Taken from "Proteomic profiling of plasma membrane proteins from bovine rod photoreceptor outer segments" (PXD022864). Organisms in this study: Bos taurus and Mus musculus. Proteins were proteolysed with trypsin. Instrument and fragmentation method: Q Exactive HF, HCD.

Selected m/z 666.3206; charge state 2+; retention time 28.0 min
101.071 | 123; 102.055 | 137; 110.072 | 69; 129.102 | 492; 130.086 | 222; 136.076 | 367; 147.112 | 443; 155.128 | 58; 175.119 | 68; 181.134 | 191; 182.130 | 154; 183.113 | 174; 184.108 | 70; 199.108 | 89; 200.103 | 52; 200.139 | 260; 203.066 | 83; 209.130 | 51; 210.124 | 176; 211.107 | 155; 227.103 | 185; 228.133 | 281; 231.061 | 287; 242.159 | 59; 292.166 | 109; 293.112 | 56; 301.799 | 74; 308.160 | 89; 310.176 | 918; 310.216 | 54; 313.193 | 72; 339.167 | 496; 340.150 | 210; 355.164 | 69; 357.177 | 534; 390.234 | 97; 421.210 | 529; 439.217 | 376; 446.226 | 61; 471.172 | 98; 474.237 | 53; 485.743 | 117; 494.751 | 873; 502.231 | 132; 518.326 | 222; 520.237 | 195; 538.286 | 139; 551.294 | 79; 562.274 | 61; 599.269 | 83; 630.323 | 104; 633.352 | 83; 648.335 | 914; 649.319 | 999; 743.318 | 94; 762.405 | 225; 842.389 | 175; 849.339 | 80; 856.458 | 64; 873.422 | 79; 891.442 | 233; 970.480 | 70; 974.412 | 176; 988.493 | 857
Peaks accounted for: 147.112 [y1], 390.234 [y4], 518.326 [y5], 633.352 [y6], 762.405 [y7], 891.442 [y8], 446.226 [y8^2], 988.493 [y9], 494.751 [y9^2], 551.294 [y10^2], 231.061 [b2], 129.102 [y1-H2O], 130.086 [y1-NH3], 873.422 [y8-H2O], 970.480 [y9-H2O], 485.743 [y9-H2O^2], 203.066 [a2], 471.172 [internal PEED], 599.269 [internal PEEDK], 102.055 [E immonium]
Peptide call: DDIPEEDKGSVK
Probability: 99%
Alternative assignments: none found
Formula: C55H90N14O24
Monoisotopic mass: 1330.6252 Da
Backbone bonds with an ion: 8 of 11
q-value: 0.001
Organism: Mus musculus
Residues the ladder does not order: G9-V11